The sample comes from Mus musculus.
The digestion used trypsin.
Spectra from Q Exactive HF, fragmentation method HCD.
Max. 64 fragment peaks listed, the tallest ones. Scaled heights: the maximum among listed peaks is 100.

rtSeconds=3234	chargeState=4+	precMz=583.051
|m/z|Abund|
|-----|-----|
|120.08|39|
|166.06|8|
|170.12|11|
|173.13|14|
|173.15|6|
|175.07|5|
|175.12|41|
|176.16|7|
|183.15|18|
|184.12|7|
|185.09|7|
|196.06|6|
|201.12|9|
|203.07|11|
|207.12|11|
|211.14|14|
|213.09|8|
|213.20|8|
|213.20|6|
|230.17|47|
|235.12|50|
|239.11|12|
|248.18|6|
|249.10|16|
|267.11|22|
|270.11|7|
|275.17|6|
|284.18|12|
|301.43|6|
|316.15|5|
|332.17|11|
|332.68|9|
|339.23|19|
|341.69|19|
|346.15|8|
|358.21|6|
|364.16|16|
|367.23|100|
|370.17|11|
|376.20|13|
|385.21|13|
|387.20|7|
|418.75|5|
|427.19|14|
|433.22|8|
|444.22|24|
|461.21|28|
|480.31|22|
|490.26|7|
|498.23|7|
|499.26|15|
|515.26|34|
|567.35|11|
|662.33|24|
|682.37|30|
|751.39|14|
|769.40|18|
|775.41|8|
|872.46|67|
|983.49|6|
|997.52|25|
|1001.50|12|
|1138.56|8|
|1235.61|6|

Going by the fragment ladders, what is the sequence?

The 4+ precursor ion, m/z 583.051, has neutral mass 2328.175 Da.

Stepping through the y ions from the C-terminus, beginning from water plus a proton (19.018):
y1 175.12: +156.10 = R
y3 387.20: +212.08 = a gap that could be D + P
y4 444.22: +57.02 = G
y5 515.26: +71.04 = A
y6 662.33: +147.07 = F
y7 775.41: +113.08 = L/I
y8 872.46: +97.05 = P
y9 1001.50: +129.04 = E
y10 1138.56: +137.06 = H
y11 1235.61: +97.05 = P
Delta mass, final y ion to intact peptide (MH+): 1093.57 = an unread stretch

b ions, from the N-terminus, starting at a proton (1.007):
b1 367.23: +366.22 = H with the terminal +229.16
b2 480.31: +113.08 = L/I
b3 567.35: +87.04 = S
b4 682.37: +115.02 = D
b5 769.40: +87.03 = S
b7 997.52: +228.12 = a gap that could be D + L/I, or E + V

b 997.52 plus y 1235.61 differs from the neutral mass plus two protons by 97.06 = P

What the steps support is (tmt)-HLSDS{228.12}PPHEPLFAG{212.08}R; they leave the rest open. Any L could be I.

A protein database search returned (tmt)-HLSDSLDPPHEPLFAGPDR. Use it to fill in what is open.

228.12 = LD (calculated 228.111)
212.08 = PD (calculated 212.080)
Calculated mass 2328.170 Da; observed 2328.175 Da.

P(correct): 99%
Marked peaks: 120.08 = imm F, 173.13 = internal LS-CO, 175.07 = internal SD-CO, 175.12 = y1, 183.15 = internal PL-CO, 184.12 = b1 2+, 185.09 = internal DP-CO, 201.12 = internal LS, 203.07 = internal SD, 207.12 = internal PH-CO, 211.14 = internal PL, 213.09 = internal DP, 230.17 = whole tag, 235.12 = internal PH, 239.11 = internal HE-CO, 249.10 = internal HE-H2O, 267.11 = internal HE, 270.11 = internal GPD, 275.17 = b3-H2O 2+, 284.18 = b3 2+, 316.15 = internal LSD, 332.17 = internal PPH, 332.68 = b4-H2O 2+, 339.23 = a1, 341.69 = b4 2+, 346.15 = internal PHE-H2O, 358.21 = internal PLF, 364.16 = internal PHE, 367.23 = b1, 370.17 = y3-NH3, 376.20 = b5-H2O 2+, 385.21 = b5 2+, 387.20 = y3, 427.19 = y4-NH3, 444.22 = y4, 461.21 = internal PPHE, 480.31 = b2, 490.26 = b7-H2O 2+, 498.23 = y5-NH3, 499.26 = b7 2+, 515.26 = y5, 567.35 = b3, 662.33 = y6, 682.37 = b4, 751.39 = b5-H2O, 769.40 = b5, 775.41 = y7, 872.46 = y8, 983.49 = y9-H2O, 997.52 = b7, 1001.50 = y9, 1138.56 = y10, 1235.61 = y11